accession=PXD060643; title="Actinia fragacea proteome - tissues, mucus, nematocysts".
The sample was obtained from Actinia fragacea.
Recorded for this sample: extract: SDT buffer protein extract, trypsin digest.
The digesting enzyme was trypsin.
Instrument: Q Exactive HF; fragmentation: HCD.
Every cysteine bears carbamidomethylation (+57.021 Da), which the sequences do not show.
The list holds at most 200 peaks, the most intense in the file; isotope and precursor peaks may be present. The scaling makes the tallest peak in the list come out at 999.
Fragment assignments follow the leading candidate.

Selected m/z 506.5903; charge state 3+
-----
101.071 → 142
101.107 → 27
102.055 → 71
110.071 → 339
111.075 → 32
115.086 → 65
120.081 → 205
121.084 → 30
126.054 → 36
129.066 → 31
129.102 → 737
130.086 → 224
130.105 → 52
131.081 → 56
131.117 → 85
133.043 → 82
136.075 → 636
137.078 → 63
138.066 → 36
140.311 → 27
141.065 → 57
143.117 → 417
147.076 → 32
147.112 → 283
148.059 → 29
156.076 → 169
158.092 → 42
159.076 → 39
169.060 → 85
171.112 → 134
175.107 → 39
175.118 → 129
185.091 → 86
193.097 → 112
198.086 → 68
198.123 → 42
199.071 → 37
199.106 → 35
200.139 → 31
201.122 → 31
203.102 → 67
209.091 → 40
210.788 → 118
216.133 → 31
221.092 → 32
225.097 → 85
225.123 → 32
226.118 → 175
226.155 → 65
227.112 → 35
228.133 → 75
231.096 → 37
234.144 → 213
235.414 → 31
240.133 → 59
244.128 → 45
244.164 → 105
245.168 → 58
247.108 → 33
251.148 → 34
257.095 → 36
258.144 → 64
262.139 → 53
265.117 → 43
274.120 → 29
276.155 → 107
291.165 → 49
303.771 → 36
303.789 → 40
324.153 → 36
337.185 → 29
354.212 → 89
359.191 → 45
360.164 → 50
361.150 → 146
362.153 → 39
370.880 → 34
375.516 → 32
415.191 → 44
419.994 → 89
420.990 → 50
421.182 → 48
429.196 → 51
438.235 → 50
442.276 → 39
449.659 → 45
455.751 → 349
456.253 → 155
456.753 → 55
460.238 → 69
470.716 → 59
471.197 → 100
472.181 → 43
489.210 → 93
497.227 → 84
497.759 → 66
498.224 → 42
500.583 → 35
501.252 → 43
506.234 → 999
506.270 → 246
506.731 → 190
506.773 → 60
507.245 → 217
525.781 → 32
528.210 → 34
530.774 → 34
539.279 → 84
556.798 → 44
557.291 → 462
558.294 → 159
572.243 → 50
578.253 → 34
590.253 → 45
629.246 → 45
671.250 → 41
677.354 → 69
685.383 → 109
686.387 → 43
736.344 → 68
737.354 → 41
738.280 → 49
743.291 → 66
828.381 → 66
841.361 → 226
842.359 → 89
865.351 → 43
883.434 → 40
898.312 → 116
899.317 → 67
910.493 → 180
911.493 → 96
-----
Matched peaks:
  147.112 y(1) +K
  234.144 y(2) +S
  460.238 y(4) +PE
  557.291 y(5) +P
  685.383 y(6) +K
  910.493 y(8) +PQ
  455.751 y(8)^2
  556.798 y(10)^2 +TT
  129.102 y(1)-H2O
  130.086 y(1)-NH3
  216.133 y(2)-H2O
  539.279 y(5)-H2O
  497.759 y(9)-NH3^2
  169.060 b(2)-NH3
  225.097 b(3)-H2O
  489.210 b(5)-H2O
  590.253 b(6)-H2O
  101.071 a(1)
  158.092 a(2)
  500.583 p-H2O^3
  324.153 int PPE
  354.212 int PQK
  677.354 int PQKPPE
  101.107 imm(K)
  102.055 imm(E)
  136.075 imm(Y)
  130.105 y(1)-H2O M+1
  137.078 imm(Y) M+1
  456.253 y(8)^2 M+1
  456.753 y(8)^2 M+2
  558.294 y(5) M+1
  686.387 y(6) M+1
  911.493 y(8) M+1
Match: QGGYTTPQKPPESK (high, 99%)
Mods: none | Elemental formula: C66H104N18O23 | Theoretical neutral mass: 1516.7522 Da | Mass error: -2.0 ppm | Intensity explained: 38% | Precursor neutral mass: 1516.749 Da | Order taken from the database: Q1-Y4, P7-Q8, P11-E12